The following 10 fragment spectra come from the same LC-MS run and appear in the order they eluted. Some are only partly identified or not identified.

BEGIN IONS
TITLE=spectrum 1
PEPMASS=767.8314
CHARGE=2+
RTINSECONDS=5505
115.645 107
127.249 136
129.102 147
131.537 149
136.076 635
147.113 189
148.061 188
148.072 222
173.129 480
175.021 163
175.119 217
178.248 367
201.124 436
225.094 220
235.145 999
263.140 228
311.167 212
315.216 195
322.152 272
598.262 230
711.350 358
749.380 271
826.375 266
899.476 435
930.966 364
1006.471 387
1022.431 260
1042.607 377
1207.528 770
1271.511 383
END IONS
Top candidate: VYSDDQDLFEM[+15.9949]R with an M+1 precursor - 0.99
What each peak is:
ion	m/z
y1 +R	175.119
y2 +M[+15.9949]	322.152
y4 +FE	598.262
y5 +L	711.350
y6 +D	826.375
y10	1271.511
b2 +VY	263.140
y10-CH4SO	1207.528
a2	235.145
Y immonium	136.076

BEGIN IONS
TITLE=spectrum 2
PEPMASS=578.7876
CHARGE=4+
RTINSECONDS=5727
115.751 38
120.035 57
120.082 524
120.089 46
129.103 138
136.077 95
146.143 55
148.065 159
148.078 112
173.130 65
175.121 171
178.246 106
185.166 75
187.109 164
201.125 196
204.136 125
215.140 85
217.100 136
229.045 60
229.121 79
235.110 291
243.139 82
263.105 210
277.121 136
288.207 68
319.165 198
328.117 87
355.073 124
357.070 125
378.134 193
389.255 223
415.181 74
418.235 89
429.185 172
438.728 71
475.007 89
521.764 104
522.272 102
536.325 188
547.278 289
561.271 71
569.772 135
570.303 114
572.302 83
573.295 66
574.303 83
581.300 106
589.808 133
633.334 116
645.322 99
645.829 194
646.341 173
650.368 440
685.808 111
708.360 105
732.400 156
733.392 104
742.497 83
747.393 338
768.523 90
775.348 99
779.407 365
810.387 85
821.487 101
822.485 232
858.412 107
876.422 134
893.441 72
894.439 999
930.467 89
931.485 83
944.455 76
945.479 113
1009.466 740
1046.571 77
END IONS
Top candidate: KDLEFVKGEN[+0.9840]QFETVEVDGK - 0.85
What each peak is:
ion	m/z
y2 +GK	204.136
y3 +D	319.165
y4 +V	418.235
y5 +E	547.278
y6 +V	646.341
y7 +T	747.393
y8 +E	876.422
y8++	438.728
b5	633.334
b6 +V	732.400
b9 +KGE	1046.571
b10++ +N[+0.9840]	581.300
b11++ +Q	645.322
y1-H2O	129.103
y2-NH3	187.109
y8-H2O	858.412
b10-H2O++	572.302
F immonium	120.082

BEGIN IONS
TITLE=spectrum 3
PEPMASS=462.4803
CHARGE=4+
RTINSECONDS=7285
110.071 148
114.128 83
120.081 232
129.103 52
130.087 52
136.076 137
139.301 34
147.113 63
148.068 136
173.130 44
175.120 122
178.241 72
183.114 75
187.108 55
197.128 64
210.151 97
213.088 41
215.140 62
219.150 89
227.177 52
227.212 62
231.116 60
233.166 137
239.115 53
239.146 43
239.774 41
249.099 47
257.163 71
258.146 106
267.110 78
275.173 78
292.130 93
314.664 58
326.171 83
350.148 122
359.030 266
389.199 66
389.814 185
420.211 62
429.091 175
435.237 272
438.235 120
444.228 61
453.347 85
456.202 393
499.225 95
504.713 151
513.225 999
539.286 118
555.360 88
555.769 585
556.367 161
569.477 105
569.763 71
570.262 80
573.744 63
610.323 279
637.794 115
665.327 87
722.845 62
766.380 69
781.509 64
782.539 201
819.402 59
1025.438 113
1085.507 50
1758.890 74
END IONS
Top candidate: FLAAGLNADNLVATYQK with a calcium ion in place of two protons (+37.947 Da); the site is not settled - 0.90
What each peak is:
ion	m/z
y1 +K	147.113
y2 +Q	275.173
y3 +Y	438.235
y4 +T	539.286
y5 +A	610.323
y11++	637.794
y13++ +GL	722.845
b10	1025.438
y1-H2O	129.103
y1-NH3	130.087
y2-H2O	257.163
y2-NH3	258.146
a2	233.166
F immonium	120.081
Y immonium	136.076

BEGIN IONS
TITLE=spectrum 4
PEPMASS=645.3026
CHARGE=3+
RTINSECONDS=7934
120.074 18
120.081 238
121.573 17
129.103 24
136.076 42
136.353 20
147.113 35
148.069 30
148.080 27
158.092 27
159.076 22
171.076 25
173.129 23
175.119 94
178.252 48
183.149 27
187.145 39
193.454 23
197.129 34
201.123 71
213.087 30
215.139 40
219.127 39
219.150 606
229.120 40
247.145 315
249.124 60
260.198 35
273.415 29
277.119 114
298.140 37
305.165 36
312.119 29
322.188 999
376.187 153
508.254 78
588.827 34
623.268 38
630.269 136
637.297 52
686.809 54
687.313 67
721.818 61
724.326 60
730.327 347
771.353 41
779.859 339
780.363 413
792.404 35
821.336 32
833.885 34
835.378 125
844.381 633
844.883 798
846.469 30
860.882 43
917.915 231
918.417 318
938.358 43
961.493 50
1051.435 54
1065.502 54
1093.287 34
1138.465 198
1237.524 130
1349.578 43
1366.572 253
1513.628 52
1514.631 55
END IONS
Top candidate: VFEVSLGDLNNSEADFR + a sodium ion in place of a proton (+21.982 Da) (site open) - 0.90
What each peak is:
ion	m/z
y1 +R	175.119
y2 +F	322.188
y4 +AD	508.254
y5 +E	637.297
y6 +S	724.326
y9 +LNN	1065.502
y11++ +GD[+21.9819]	630.269
y12++ +L	686.809
y13++ +S	730.327
y14++ +V	779.859
y15++ +E	844.381
y16++ +F	917.915
b2 +VF	247.145
b3 +E	376.187
y1-NH3	158.092
y2-NH3	305.165
y7-NH3	821.336
y13-NH3++	721.818
y14-NH3++	771.353
y15-H2O++	835.378
a2	219.150
int(SL-CO)	173.129
int(SL)	201.123
int(EV)	229.120
int(FE-CO)	249.124
int(FE)	277.119
F immonium	120.081
y12++ M+1	687.313
y14++ M+1	780.363
y15++ M+1	844.883
y16++ M+1	918.417

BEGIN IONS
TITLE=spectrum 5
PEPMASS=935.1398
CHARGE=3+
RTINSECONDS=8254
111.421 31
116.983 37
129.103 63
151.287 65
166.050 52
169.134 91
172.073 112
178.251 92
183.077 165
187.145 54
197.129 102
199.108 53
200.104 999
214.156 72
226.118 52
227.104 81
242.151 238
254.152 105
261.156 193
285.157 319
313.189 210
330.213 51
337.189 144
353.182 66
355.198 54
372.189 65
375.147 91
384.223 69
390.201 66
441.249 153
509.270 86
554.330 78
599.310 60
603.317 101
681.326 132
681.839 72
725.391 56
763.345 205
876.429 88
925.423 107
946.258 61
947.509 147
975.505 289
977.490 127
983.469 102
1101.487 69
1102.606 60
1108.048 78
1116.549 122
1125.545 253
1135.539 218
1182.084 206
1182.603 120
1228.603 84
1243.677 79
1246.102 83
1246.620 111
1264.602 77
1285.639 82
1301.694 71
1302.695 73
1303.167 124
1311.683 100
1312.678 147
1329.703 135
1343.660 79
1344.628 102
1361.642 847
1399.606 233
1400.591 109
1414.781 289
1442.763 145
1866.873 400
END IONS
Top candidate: unidentified

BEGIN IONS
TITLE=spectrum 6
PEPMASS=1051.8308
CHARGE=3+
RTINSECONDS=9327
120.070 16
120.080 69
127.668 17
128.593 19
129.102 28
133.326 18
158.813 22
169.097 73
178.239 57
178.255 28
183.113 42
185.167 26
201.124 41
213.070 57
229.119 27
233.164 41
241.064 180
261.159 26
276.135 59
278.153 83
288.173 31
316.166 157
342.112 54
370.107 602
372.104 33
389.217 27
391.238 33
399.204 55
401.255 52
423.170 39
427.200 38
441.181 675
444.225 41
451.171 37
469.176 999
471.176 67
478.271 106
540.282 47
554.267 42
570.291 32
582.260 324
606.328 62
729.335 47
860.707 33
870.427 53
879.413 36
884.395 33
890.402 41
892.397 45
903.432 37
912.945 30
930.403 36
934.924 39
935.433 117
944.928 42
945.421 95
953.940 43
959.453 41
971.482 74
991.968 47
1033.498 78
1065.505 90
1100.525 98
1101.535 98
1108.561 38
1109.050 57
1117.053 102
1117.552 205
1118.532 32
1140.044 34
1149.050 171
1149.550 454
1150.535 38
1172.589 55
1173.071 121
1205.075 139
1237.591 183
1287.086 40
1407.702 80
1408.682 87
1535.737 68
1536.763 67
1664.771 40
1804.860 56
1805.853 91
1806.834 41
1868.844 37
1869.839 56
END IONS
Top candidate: C[+39.9949]PEVLFQPAFIGM[+15.9949]EGAGIHETTYQSIMK - 0.75
What each peak is:
ion	m/z
y2 +MK	278.153
y3 +I	391.238
y4 +S	478.271
y5 +Q	606.328
y7 +TY	870.427
y8 +T	971.482
y9 +E	1100.525
y10 +H	1237.591
y12 +GI	1407.702
y14 +GA	1535.737
y15 +E	1664.771
y17 +GM[+15.9949]	1868.844
y17++	934.924
y21++	1149.050
b2 +C[+39.9949]P	241.064
b3 +E	370.107
b4 +V	469.176
b5 +L	582.260
b6 +F	729.335
y1-H2O	129.102
y17-CH4SO	1804.860
y21-CH4SO++	1117.053
y21-H2O++	1140.044
b4-H2O	451.171
a2	213.070
a3	342.112
a4	441.181
a5	554.267
int(PA)	169.097
int(SI-H2O)	183.113
int(SI)	201.124
int(EV)	229.119
int(LF-CO)	233.164
int(LF)	261.159
int(FQ)	276.135
int(PAF)	316.166
int(LFQ)	389.217
int(FQPA)	444.225
F immonium	120.080
y9 M+1	1101.535
y21-CH4SO++ M+1	1117.552
y21++ M+1	1149.550
y17-CH4SO M+1	1805.853
y17 M+1	1869.839

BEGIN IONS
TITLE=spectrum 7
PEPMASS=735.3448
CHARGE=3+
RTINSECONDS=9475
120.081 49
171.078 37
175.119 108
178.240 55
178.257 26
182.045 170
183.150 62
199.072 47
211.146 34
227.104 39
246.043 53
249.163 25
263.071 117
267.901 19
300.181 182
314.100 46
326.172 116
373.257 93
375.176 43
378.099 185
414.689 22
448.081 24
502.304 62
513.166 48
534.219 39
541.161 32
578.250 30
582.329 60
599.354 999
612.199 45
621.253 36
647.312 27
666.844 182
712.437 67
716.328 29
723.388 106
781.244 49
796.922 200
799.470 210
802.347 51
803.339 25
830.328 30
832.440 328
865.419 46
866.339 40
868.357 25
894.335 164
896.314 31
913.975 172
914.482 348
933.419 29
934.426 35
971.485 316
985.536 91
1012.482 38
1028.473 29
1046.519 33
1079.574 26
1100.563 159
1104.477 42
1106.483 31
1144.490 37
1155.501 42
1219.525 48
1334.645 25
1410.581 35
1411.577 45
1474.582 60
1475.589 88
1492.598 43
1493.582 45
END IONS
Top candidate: unassigned

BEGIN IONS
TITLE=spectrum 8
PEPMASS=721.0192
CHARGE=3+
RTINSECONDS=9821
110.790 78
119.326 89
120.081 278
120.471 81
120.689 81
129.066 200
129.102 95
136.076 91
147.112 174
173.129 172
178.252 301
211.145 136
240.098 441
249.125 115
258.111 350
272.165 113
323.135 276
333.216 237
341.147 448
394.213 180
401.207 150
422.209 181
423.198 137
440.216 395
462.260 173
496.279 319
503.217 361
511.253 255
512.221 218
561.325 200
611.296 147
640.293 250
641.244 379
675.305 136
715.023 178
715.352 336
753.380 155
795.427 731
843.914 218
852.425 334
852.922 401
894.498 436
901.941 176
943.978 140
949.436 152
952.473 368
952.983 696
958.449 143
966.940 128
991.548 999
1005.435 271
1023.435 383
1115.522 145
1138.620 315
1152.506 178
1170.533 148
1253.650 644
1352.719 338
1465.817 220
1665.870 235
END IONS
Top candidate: EQTVAELVDFPVSFVESVK and a potassium ion in place of a proton (+37.956 Da), position not fixed by the fragments - 0.90
What each peak is:
ion	m/z
y1 +K	147.112
y3 +SV	333.216
y4 +E	462.260
y5 +V	561.325
y7 +SF	795.427
y8 +V	894.498
y9 +P	991.548
y9++	496.279
y10 +F	1138.620
y11 +D	1253.650
y12 +V	1352.719
y13 +L	1465.817
y15++ +AE[+37.9559]	852.425
y16++ +V	901.941
y17++ +T	952.473
b2 +EQ	258.111
b9	1023.435
y1-H2O	129.102
y5-H2O++	272.165
y15-NH3++	843.914
y17-NH3++	943.978
b2-H2O	240.098
b3-H2O	341.147
b4-H2O	440.216
b5-H2O	511.253
b9-H2O	1005.435
b10-H2O	1152.506
p-H2O+++	715.023
p-NH3+++	715.352
F immonium	120.081
y15++ M+1	852.922

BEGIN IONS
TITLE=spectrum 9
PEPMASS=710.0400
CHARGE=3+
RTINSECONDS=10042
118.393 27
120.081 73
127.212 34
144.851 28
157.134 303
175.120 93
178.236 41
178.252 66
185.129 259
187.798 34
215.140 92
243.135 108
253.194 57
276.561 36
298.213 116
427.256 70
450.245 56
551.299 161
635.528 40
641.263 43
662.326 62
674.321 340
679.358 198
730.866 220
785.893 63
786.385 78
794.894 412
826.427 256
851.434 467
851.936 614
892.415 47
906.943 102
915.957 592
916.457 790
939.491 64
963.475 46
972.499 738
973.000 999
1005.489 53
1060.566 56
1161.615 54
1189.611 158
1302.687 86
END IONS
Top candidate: ALLELQLGAEELFQTFQR with a sodium ion in place of a proton (+21.982 Da); the site is not settled - 0.90
What each peak is:
ion	m/z
y1 +R	175.120
y3 +FQ	450.245
y4 +T	551.299
y5 +Q	679.358
y6 +F	826.427
y11++	674.321
y12++ +L	730.866
y13++ +Q	794.894
y14++ +L	851.434
y15++ +E	915.957
y16++ +L	972.499
b2 +AL	185.129
b3 +L	298.213
b4 +E	427.256
b10	1060.566
b11 +E	1189.611
b12 +L	1302.687
y5-NH3	662.326
y13-H2O++	785.893
y13-NH3++	786.385
y15-H2O++	906.943
a2	157.134
a11	1161.615
int(LE-CO)	215.140
int(LE)	243.135
F immonium	120.081
y14++ M+1	851.936
y15++ M+1	916.457
y16++ M+1	973.000

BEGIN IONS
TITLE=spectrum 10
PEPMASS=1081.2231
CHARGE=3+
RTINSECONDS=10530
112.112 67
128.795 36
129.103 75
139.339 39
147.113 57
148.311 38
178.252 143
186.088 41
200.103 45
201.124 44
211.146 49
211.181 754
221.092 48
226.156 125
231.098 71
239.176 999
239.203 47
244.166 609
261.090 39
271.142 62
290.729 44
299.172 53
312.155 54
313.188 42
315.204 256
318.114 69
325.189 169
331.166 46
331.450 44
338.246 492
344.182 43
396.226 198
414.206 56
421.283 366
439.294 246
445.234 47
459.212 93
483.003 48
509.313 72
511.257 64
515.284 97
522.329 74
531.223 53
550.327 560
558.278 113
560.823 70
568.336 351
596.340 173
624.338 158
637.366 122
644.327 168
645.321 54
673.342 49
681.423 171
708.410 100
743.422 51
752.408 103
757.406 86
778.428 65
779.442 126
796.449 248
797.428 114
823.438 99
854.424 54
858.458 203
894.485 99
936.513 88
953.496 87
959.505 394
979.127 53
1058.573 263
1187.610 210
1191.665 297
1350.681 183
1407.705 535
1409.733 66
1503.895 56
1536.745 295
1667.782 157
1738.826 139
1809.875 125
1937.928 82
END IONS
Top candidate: [+26.0157]-VIVTEIDPINALQAAMEGYEVTTLEEAAPK - 0.90
What each peak is:
ion	m/z
y1 +K	147.113
y2 +P	244.166
y3 +A	315.204
y5 +EA	515.284
y6 +E	644.327
y7 +L	757.406
y8 +T	858.458
y9 +T	959.505
y10 +V	1058.573
y11 +E	1187.610
y12 +Y	1350.681
y13 +G	1407.705
y14 +E	1536.745
y15 +M	1667.782
y16 +A	1738.826
y17 +A	1809.875
y18 +Q	1937.928
b2 +[+26.0157]-VI	239.176
b3 +V	338.246
b4 +T	439.294
b5 +E	568.336
b6 +I	681.423
b7 +D	796.449
b11	1191.665
y1-H2O	129.103
y2-H2O	226.156
b4-H2O	421.283
b5-H2O	550.327
a2	211.181
int(NA)	186.088
int(QA)	200.103
int(VT)	201.124
int(PI)	211.146
int(GY)	221.092
int(TE)	231.098
int(ME)	261.090
int(QAA)	271.142
int(INA)	299.172
int(ALQ)	313.188
int(MEG)	318.114
int(PIN)	325.189
int(TEI)	344.182
int(PINA)	396.226
int(TTLE)	445.234
int(TEID)	459.212
int(PINAL)	509.313
int(PINALQ)	637.366

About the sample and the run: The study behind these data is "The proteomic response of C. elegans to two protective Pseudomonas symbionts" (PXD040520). The sample comes from Caenorhabditis elegans. About 1,500 worms per replicate were lysed with SDS/guanidinium buffer, sonicated with glass beads, reduced, alkylated and digested by SP3. Label-free DDA HCD nanoLC-MS/MS used a 2 h gradient on a 50 cm C18 column with an Orbitrap Fusion Lumos. The sample: material: whole body; genotype: wild type; treatment: Escherichia coli OP50 (control); time: 12 h post L4 (young adult); medium: peptone-free medium plates. Digestion protease: trypsin. Instrument: Orbitrap Fusion Lumos; fragmentation: HCD.